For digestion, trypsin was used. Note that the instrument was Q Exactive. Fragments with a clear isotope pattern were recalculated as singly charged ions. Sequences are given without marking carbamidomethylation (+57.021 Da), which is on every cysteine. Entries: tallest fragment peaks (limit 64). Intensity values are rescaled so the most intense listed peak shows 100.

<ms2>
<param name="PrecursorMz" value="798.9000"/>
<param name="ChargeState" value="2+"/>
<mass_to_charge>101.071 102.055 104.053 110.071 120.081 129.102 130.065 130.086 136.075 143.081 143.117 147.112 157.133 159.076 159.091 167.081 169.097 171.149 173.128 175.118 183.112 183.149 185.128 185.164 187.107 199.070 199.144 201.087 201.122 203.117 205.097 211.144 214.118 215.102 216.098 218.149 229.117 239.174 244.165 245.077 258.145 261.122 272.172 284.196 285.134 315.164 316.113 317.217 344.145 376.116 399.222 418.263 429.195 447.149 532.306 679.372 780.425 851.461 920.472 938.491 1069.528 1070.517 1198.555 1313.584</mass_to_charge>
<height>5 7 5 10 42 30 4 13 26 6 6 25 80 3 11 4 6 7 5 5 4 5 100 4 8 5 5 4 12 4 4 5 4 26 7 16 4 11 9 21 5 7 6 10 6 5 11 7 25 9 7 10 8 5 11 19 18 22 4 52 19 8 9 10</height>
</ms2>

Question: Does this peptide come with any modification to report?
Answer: The answer is no.

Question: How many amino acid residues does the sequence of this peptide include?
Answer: 15 residues in total.

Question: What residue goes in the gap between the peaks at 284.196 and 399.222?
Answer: Here the gap is 115.026, a match for aspartate (D) with its residue mass of 115.027.

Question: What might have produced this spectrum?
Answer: ALVDEMSATFNTVAK
Estimated probability: 99%
Next best: none in contention

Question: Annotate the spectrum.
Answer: {"102.055": "imm. E", "104.053": "imm. M", "120.081": "imm. F", "129.102": "y1-H2O", "130.086": "y1-NH3", "147.112": "y1", "157.133": "a2", "159.076": "int SA", "185.128": "b2", "187.107": "int VD-CO", "201.122": "y2-NH3", "215.102": "int VD", "216.098": "int NT", "218.149": "y2", "245.077": "int DE", "284.196": "b3", "315.164": "int NTV", "317.217": "y3", "344.145": "int VDE", "376.116": "int DEM", "399.222": "b4", "418.263": "y4", "532.306": "y5", "679.372": "y6", "780.425": "y7", "851.461": "y8", "920.472": "y9-H2O", "938.491": "y9", "1069.528": "y10", "1313.584": "y12"}

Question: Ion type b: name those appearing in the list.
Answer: b2, b3 and b4.

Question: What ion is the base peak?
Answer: At m/z 185.128: b2, corresponding to the first 2 residues (AL), charge 1+.

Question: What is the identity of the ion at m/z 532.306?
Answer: That's y5 at m/z 532.306, in other words the last 5 residues (NTVAK), charge 1+.

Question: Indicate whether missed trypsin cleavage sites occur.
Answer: No site was missed.